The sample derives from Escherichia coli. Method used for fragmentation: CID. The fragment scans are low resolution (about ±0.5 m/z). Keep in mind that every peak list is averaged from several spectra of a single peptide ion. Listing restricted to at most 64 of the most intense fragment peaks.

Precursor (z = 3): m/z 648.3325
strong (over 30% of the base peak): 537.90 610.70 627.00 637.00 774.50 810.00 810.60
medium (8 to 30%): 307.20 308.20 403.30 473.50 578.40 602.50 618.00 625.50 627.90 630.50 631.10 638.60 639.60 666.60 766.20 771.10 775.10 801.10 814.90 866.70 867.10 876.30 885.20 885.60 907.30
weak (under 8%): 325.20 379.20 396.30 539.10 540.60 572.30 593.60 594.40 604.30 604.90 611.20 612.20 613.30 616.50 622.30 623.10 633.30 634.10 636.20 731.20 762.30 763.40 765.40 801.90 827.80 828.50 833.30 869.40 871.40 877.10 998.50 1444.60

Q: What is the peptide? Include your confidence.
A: NPIASEKEEGTRLDLDR
Conf.: confident, 99%

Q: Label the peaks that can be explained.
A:
307.20  b3-H2O
325.20  b3
379.20  b4-NH3
396.30  b4
403.30  y3
473.50  y8^2
537.90  y9^2
578.40  y15^3 or b11^2
602.50  y10^2
610.70  y16^3
631.10  y5
666.60  y11^2
731.20  y12^2
765.40  y13-H2O^2
771.10  b14^2
774.50  y13^2
801.10  y14-H2O^2
810.00  y14^2
866.70  y15^2
869.40  b8
871.40  y7-NH3
876.30  b16-H2O^2 or b16-NH3^2
885.20  b16^2
998.50  b9

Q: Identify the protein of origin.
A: Small ribosomal subunit protein bS16 (rpsP, P0A7T3), residues 40 to 56.

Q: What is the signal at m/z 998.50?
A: The peak at m/z 998.50 comes from b9, that is, the first 9 residues (NPIASEKEE), charge 1+.